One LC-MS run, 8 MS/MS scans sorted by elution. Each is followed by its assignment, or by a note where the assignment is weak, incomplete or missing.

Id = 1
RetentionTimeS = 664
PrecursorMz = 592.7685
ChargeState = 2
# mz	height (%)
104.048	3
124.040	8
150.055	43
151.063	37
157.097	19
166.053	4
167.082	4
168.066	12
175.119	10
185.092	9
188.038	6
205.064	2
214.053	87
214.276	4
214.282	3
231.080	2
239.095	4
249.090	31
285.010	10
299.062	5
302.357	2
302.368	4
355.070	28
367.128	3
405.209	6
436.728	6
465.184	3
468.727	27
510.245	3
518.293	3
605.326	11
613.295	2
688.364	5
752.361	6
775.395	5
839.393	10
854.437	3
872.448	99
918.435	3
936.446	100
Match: TM[Oxidation]PSM[Oxidation]SITER
Reliability: 0.99
Other candidates: none in contention
Calculated monoisotopic mass: 1183.5213 Da | Explained intensity: 53% | Bond coverage: 7 of 9 | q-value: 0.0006
Peak identities: 936.446 y8, 872.448 y8-64, 249.090 b2, 468.727 y8^2, 605.326 y5, 839.393 y7, 175.119 y1, 185.092 b2-64, 752.361 y6, 405.209 y3, 436.728 y8-64^2, 775.395 y7-64, 688.364 y6-64, 918.435 y8-18, 518.293 y4, 231.080 b2-18

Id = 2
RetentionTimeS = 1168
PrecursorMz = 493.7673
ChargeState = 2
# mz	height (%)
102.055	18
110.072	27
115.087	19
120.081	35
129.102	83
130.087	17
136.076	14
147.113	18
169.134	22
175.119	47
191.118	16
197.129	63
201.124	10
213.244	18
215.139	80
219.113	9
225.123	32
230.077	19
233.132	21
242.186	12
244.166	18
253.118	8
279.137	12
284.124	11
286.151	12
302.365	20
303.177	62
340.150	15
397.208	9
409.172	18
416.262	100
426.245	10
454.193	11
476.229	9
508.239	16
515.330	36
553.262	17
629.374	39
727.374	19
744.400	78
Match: ELDNVIQR
Reliability: 0.99
Other candidates: none in contention
Calculated monoisotopic mass: 985.5193 Da | Explained intensity: 53% | Bond coverage: 6 of 7 | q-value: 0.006
Peak identities: 416.262 y3, 215.139 a2, 744.400 y6, 303.177 y2, 175.119 y1, 629.374 y5, 515.330 y4, 225.123 b2-18, 230.077 int DN, 727.374 y6-17, 102.055 a1, 553.262 b5-18, 340.150 b3-18, 286.151 y2-17, 454.193 b4-18

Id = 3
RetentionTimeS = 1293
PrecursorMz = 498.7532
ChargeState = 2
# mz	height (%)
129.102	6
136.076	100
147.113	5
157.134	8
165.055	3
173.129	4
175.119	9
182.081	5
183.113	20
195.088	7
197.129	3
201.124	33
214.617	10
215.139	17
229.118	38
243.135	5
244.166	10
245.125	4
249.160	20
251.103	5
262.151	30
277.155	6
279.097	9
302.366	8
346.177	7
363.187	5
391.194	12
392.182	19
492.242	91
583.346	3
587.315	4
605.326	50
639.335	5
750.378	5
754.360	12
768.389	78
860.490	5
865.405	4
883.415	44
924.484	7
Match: LDYLTESR
Reliability: 0.99
Other candidates: none in contention
Calculated monoisotopic mass: 995.4924 Da | Explained intensity: 81% | Bond coverage: 7 of 7 | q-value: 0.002
Peak identities: 136.076 Y immonium, 492.242 y4, 768.389 y6, 605.326 y5, 883.415 y7, 229.118 b2, 201.124 a2, 262.151 y2, 249.160 int YL-28, 392.182 b3, 215.139 int LT, 391.194 y3, 175.119 y1, 279.097 int DY, 277.155 int YL, 251.103 int DY-28, 750.378 y6-18, 865.405 y7-18, 587.315 y5-18, 245.125 y2-17, 197.129 int LT-18

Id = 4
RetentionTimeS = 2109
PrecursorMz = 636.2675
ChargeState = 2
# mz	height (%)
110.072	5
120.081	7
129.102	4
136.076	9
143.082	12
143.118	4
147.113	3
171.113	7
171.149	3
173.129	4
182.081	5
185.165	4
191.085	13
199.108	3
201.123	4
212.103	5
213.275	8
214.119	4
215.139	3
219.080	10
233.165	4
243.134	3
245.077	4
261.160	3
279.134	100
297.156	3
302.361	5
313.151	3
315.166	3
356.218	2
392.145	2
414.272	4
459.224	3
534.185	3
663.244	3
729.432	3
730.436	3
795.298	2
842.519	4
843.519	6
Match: none found

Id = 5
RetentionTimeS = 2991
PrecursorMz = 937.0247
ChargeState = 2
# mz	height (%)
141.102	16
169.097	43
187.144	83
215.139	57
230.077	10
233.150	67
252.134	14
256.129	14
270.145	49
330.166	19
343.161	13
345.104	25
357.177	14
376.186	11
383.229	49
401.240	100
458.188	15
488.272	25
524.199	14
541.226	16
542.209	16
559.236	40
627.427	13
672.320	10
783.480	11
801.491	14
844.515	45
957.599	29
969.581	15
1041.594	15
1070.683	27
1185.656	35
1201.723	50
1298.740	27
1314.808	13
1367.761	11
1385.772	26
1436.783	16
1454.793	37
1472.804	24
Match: unknown

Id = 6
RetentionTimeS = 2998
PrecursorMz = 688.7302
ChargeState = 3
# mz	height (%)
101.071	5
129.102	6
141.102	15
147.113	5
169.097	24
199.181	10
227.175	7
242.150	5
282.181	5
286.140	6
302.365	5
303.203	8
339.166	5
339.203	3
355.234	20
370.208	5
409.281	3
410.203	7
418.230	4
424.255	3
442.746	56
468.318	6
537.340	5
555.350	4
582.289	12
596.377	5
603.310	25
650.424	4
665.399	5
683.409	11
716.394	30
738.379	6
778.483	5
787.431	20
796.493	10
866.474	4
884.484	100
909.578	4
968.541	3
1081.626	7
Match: LIQIQSLIDGVPALGQDGVK
Reliability: 0.99
Other candidates: none in contention
Calculated monoisotopic mass: 2063.1627 Da | Explained intensity: 91% | Bond coverage: 15 of 19 | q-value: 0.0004
Peak identities: 884.484 y9, 442.746 y9^2, 716.394 y7, 603.310 y6, 169.097 int PA, 355.234 b3, 787.431 y8, 141.102 int PA-28, 582.289 int PALGQD, 683.409 b6, 199.181 a2, 796.493 b7, 303.203 y3, 1081.626 b10, 227.175 b2, 468.318 b4, 286.140 int IDG, 129.102 y1-18, 370.208 int QIQ, 242.150 int IQ, 282.181 int PAL, 665.399 b6-18, 778.483 b7-18, 147.113 y1, 596.377 b5, 101.071 Q immonium, 418.230 y4, 866.474 y9-18, 909.578 b8, 339.203 int PALG

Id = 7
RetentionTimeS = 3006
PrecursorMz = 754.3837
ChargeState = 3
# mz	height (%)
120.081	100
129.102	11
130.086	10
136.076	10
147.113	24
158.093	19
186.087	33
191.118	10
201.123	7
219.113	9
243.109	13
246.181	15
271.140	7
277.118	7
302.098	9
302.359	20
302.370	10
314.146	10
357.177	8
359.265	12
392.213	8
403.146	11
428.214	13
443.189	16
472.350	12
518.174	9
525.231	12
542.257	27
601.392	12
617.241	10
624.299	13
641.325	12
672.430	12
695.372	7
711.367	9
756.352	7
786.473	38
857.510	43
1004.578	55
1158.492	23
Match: NAGAEVVDTADDVFANAELIVK
Reliability: 0.99
Other candidates: none in contention
Calculated monoisotopic mass: 2260.1223 Da | Explained intensity: 85% | Bond coverage: 17 of 21 | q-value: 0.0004
Peak identities: 120.081 F immonium, 1004.578 y9, 857.510 y8, 786.473 y7, 186.087 b2, 542.257 b6, 147.113 y1, 1158.492 b12, 158.093 a2, 443.189 b5, 246.181 y2, 624.299 b7-17, 243.109 b3, 428.214 int NAEL, 641.325 b7, 525.231 b6-17, 672.430 y6, 359.265 y3, 472.350 y4, 601.392 y5, 403.146 int DTAD, 129.102 y1-18, 191.118 int FA-28, 130.086 y1-17, 314.146 b4, 302.098 int ADD, 219.113 int FA, 357.177 int GAEV, 756.352 b8

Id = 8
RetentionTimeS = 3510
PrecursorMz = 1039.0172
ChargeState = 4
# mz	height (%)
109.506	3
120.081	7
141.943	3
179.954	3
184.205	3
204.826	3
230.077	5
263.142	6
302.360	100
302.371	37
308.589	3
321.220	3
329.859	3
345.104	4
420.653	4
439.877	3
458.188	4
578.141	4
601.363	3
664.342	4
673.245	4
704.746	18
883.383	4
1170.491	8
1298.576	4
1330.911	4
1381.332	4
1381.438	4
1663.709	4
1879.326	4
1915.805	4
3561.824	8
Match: no reliable match

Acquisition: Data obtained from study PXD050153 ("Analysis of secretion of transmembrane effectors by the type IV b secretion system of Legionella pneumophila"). The sample comes from Legionella pneumophila. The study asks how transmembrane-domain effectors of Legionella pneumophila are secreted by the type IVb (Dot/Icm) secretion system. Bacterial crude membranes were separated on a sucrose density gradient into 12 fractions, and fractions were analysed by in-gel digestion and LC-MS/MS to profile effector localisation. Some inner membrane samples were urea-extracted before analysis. The protease here was trypsin. The mass spectrometer used was Q Exactive, with HCD as the fragmentation method.